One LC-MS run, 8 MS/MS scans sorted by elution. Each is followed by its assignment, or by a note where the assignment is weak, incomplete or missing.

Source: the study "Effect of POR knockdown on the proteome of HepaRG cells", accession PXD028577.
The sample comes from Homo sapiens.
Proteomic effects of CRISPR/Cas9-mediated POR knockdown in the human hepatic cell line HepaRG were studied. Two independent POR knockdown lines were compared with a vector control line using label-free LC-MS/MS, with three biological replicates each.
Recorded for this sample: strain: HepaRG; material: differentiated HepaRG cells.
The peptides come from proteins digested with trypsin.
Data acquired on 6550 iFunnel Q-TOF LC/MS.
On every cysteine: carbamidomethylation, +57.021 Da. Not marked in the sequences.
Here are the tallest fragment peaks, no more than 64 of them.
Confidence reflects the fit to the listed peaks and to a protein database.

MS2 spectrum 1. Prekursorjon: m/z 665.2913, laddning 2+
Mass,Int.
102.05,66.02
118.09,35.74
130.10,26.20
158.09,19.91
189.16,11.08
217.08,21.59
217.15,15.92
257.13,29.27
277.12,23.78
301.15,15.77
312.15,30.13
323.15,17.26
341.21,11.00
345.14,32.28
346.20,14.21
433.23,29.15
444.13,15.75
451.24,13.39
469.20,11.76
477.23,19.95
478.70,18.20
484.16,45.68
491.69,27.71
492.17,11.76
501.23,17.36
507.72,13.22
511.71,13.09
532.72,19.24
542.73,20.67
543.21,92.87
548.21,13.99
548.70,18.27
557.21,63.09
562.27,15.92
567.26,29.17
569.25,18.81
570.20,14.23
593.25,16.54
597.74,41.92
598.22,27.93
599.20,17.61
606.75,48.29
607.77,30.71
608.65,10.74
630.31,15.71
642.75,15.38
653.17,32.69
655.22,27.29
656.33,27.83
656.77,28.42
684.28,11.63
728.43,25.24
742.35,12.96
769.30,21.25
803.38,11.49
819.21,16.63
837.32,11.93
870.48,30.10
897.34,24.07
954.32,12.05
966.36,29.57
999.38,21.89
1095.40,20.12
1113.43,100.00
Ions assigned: 118.09 = y1 +V; 217.15 = y2 +V; 346.20 = y3 +E; 433.23 = y4 +S; 562.27 = y5 +E; 655.22 = b6; 897.34 = b8 +IE; 1113.43 = b10 +SE; 557.21 = b10++; 606.75 = b11++ +V; 966.36 = b9-H2O; 1095.40 = b10-H2O; 548.21 = b10-H2O++; 548.70 = b10-NH3++; 597.74 = b11-H2O++; 598.22 = b11-NH3++; 158.09 = a2; 656.77 = precursor-NH3++; 102.05 = E immonium
Possible peptides:
  GQDHCGIESEVV 0.99
Precursor error: +1.0 ppm | Protein match: Cathepsin B (CTSB, P07858) | Cleavage: one end was not made by the enzyme

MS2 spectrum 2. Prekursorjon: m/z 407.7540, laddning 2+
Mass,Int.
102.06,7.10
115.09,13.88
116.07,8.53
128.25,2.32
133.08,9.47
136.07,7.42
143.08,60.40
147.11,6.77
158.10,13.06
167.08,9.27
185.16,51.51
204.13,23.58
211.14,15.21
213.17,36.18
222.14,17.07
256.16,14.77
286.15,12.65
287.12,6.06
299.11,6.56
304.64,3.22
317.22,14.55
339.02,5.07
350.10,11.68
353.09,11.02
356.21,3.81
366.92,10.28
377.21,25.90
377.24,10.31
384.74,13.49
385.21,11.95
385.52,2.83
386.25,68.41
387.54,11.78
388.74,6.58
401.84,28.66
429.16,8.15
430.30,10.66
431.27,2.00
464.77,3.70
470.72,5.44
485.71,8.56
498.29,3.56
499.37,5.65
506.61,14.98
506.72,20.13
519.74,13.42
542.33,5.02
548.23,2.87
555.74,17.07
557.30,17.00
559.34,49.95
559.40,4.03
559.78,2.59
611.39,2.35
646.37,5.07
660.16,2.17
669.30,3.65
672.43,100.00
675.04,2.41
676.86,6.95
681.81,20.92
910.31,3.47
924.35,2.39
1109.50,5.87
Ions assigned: 147.11 = y1 +K; 204.13 = y2 +G; 317.22 = y3 +L; 430.30 = y4 +I; 559.34 = y5 +E; 672.43 = y6 +L; 143.08 = b1 +(+43.01)-V; 256.16 = b2 +L; 385.21 = b3 +E; 498.29 = b4 +I; 542.33 = y5-NH3; 115.09 = a1; 356.21 = int(LEI); 102.06 = E immonium
Possible peptides:
  (+43.01)-VLEILGK 0.85
Precursor error: -3.1 ppm | Protein match: Nicotinamide phosphoribosyltransferase (NAMPT, P43490)

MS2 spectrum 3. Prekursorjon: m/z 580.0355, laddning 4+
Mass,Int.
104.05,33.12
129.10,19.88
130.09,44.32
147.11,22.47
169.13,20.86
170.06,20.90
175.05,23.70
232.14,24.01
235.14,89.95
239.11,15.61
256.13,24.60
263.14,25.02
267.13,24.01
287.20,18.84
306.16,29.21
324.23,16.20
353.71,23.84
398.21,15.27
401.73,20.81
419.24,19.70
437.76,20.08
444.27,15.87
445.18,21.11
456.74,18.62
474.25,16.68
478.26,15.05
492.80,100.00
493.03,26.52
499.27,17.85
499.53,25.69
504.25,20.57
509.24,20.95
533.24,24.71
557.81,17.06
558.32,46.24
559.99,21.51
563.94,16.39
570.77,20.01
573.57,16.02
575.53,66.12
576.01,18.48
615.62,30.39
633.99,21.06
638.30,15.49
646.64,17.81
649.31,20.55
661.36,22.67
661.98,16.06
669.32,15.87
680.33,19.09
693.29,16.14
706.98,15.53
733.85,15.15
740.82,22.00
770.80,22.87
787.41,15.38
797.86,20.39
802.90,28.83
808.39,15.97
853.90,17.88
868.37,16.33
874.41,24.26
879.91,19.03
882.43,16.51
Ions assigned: 147.11 = y1 +K; 474.25 = y4 +TPE; 306.16 = y5++ +H; 419.24 = y7++ +LL; 733.85 = y12++; 263.14 = b2 +VY; 129.10 = y1-H2O; 130.09 = y1-NH3; 235.14 = a2; 575.53 = precursor-H2O++++; 256.13 = int(PTG)
Possible peptides:
  VYVPTGFSAFPFELLHTPEK with a calcium ion in place of two protons (+37.947 Da); the site is not settled 0.40

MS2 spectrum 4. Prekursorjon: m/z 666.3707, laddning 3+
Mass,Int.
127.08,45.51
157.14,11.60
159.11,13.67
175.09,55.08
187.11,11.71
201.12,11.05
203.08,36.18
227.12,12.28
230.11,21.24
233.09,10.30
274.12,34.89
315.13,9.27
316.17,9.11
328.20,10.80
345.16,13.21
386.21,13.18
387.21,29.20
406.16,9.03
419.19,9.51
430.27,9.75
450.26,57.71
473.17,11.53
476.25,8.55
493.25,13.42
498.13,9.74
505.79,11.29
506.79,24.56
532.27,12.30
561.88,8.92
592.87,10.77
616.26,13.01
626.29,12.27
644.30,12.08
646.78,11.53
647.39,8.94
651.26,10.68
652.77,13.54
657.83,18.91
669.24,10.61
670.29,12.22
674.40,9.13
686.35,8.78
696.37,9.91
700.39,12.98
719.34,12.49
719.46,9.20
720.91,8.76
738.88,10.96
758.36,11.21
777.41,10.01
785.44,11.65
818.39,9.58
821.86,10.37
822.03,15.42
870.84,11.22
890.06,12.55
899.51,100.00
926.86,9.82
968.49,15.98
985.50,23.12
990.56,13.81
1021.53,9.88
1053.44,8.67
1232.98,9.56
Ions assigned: 674.40 = y5; 899.51 = y7 +PQ; 450.26 = y7++; 506.79 = y8++ +I; 203.08 = b2 +AM; 274.12 = b3 +A; 387.21 = b4 +I; 644.30 = b7 +ADA; 985.50 = b10 +LGK(+43.01); 493.25 = b10++; 785.44 = y6-NH3; 626.29 = b7-H2O; 968.49 = b10-NH3; 175.09 = a2; 201.12 = int(TV); 230.11 = int(QT); 316.17 = int(MAI)
Possible peptides:
  AMAIADALGK(+43.01)IPQTVLWR 0.40

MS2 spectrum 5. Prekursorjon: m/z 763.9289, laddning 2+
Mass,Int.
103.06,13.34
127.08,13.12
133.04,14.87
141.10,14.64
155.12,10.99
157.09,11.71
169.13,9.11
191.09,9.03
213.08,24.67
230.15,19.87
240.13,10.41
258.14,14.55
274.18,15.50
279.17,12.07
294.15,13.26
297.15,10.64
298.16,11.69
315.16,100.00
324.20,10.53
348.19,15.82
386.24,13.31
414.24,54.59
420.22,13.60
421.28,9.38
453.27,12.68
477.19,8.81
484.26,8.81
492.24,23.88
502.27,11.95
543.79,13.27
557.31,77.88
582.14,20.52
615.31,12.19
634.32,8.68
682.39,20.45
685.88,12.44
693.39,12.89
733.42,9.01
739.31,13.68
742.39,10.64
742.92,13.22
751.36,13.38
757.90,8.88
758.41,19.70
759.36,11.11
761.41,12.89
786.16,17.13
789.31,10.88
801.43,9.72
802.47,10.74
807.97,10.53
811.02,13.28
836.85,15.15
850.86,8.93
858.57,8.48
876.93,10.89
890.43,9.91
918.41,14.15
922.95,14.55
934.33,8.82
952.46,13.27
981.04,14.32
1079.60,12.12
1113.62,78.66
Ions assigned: 420.22 = y4; 761.41 = y7 +DLI; 1113.62 = y11; 557.31 = y11++; 685.88 = y14++ +TGV; 157.09 = b1 +(+43.01)-L; 315.16 = b3 +TG; 414.24 = b4 +V; 240.13 = b2-H2O; 297.15 = b3-H2O; 230.15 = a2; 386.24 = a4
Possible peptides:
  (+43.01)-LTGVPAALDLITSGR 0.40

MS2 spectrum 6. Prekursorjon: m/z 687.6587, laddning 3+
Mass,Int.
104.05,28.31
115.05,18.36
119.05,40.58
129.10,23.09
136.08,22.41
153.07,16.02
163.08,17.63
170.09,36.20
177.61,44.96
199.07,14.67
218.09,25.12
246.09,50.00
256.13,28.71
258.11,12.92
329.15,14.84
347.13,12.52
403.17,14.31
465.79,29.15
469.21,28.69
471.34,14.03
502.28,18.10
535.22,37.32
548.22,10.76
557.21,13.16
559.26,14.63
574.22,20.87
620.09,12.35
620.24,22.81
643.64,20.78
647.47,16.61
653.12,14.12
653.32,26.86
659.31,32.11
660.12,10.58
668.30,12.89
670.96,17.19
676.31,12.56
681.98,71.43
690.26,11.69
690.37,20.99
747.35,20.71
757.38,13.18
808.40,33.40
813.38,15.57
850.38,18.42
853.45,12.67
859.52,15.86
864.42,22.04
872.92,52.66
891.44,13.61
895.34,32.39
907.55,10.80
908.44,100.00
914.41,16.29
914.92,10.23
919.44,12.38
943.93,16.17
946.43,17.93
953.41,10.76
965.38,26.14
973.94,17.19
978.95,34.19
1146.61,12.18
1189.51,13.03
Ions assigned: no ion series assigned
Possible peptides: not identified

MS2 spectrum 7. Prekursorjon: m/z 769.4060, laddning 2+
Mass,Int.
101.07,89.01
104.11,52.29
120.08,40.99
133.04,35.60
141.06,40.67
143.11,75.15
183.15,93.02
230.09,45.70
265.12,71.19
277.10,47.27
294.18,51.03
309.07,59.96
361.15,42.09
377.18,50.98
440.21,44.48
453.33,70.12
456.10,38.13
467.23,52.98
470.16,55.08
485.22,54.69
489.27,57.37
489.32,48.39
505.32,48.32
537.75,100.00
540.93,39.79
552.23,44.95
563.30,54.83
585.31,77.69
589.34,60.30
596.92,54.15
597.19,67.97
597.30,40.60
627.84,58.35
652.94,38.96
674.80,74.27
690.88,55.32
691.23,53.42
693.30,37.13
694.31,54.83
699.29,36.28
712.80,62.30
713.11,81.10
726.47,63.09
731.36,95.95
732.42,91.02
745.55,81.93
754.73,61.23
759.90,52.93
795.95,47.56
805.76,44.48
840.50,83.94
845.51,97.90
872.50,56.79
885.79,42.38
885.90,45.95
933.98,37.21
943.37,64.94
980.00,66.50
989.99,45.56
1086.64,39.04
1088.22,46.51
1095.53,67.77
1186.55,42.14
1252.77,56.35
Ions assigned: 294.18 = y2 +FK; 732.42 = y6; 845.51 = y7 +I; 1086.64 = y9 +QL; 693.30 = b5; 101.07 = Q immonium; 120.08 = F immonium; 133.04 = C(cam) immonium
Possible peptides:
  (+43.01)-TFCQLILDPIFK 0.25

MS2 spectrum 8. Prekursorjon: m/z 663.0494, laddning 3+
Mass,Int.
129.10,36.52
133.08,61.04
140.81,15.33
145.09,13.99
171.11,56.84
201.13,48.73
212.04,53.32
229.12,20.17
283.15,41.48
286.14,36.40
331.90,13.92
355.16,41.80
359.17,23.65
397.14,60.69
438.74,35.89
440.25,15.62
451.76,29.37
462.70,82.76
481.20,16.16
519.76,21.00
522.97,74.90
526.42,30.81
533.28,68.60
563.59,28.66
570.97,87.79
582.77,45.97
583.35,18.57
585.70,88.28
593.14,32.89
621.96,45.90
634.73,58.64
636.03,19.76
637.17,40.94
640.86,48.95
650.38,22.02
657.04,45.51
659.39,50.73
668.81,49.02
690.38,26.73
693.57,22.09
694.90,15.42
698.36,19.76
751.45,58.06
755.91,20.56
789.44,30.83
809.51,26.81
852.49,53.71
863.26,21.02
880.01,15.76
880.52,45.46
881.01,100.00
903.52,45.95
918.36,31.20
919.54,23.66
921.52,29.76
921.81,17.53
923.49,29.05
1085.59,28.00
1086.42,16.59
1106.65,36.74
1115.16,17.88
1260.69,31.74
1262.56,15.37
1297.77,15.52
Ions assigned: 690.38 = y6; 789.44 = y7 +V; 1260.69 = y12; 694.90 = y13++ +K; 751.45 = y14++ +L; 880.01 = y17++ +GSL; 229.12 = b2 +N(+0.98)L; 286.14 = b3 +G; 1085.59 = b11; 1297.77 = b13 +LV; 129.10 = y1-H2O; 355.16 = b4-H2O; 921.52 = b10-NH3; 640.86 = b13-NH3++; 657.04 = precursor-H2O+++
Possible peptides:
  N(+0.98)LGSLLKPGGFLVIMDALK 0.90
Precursor error: +2.0 ppm | Protein match: Nicotinamide N-methyltransferase (NNMT, P40261)